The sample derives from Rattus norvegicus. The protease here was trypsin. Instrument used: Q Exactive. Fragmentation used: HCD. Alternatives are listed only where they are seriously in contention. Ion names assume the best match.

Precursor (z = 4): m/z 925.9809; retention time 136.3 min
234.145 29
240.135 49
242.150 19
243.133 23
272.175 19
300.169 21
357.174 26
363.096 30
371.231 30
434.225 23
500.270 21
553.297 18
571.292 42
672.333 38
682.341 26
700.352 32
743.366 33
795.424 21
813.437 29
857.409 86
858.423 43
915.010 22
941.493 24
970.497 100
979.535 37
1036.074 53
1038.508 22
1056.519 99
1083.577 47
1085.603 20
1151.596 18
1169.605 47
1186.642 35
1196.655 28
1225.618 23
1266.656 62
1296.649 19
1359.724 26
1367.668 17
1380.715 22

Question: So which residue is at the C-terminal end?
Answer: Lysine (K).

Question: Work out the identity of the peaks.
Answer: y2 +SK at 234.145; y4 +AE at 434.225; y6 +TH at 672.333; y7 +A at 743.366; y8 +N at 857.409; y9 +L at 970.497; y10 +I at 1083.577; y11 +L at 1196.655; y12 +Y at 1359.724; y16^2+ at 915.010; y17^2+ +E at 979.535; y18^2+ +L at 1036.074; y19^2+ +V at 1085.603; y21^2+ +SD at 1186.642; y22^2+ +C[+57.0215] at 1266.656; y24^2+ +DI at 1380.715; b3 +EKI at 371.231; b4 +E at 500.270; b6 +AE at 700.352; b7 +L at 813.437; b8 +Q at 941.493; b9 +D at 1056.519; b10 +I at 1169.605; b2-H2O at 240.135; b5-H2O at 553.297; b6-H2O at 682.341; b7-H2O at 795.424; b9-H2O at 1038.508; b10-H2O at 1151.596; internal-LQ at 242.150; internal-IE at 243.133; internal-LQD at 357.174; internal-C[+57.0215]SD at 363.096

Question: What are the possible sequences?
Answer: EKIEAELQDIC[+57.0215]SDVLELLDKYLILNATHAESK, probability 99%

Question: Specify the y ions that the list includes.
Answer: y2, y4, y6, y7, y8, y9, y10, y11, y12, y16, y17, y18, y19, y21, y22 and y24.

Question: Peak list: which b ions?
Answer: b3, b4, b6, b7, b8, b9 and b10.

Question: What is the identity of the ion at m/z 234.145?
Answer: m/z 234.145: y2, the last 2 residues (SK), charge 1+.

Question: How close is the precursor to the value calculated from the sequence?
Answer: The calculated m/z equals 925.9802; accordingly, the error equals +0.8 ppm.